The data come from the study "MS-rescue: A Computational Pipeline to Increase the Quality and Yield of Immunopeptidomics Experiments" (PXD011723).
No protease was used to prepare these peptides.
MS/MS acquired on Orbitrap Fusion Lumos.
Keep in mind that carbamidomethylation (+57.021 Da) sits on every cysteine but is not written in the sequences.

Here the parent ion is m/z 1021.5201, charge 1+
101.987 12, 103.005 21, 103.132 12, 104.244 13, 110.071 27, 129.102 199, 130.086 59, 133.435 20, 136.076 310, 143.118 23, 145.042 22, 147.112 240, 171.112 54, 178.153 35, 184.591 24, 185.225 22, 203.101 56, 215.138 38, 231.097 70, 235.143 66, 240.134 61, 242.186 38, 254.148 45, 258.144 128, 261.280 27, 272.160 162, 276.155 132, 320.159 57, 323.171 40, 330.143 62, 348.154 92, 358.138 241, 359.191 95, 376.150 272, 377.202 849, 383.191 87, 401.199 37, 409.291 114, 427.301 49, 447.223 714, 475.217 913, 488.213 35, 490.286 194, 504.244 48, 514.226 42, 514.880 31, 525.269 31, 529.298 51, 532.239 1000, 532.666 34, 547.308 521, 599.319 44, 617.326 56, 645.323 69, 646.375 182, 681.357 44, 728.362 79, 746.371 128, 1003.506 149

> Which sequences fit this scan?
#1 (pyro)-QTYVGITEK (99%)

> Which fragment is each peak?
129.102	y1-H2O
136.076	Imm-Y
143.118	int(GI-CO)
147.112	y1
171.112	int(GI)
203.101	int(TE-CO)
215.138	int(IT)
231.097	int(TE)
254.148	int(GIT-H2O)
258.144	y2-H2O
272.160	int(GIT)
276.155	y2
320.159	int(YVG)
348.154	a3
359.191	y3-H2O
376.150	b3
377.202	y3
401.199	int(GITE)
447.223	a4
475.217	b4
490.286	y4
504.244	a5
514.226	b5-H2O
529.298	y5-H2O
532.239	b5
547.308	y5
617.326	a6
645.323	b6
646.375	y6
728.362	b7-H2O
746.371	b7
1003.506	p-H2O

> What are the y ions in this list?
y1, y2, y3, y4, y5 and y6.

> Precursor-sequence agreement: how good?
The m/z should be 1021.5201 in theory, so the error is 0.0 ppm.

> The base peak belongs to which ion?
m/z 532.239 corresponds to b5, i.e. the first 5 residues (QTYVG), charge 1+.

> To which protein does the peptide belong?
U5 small nuclear ribonucleoprotein 200 kDa helicase (SNRNP200, O75643), residues 687 to 695.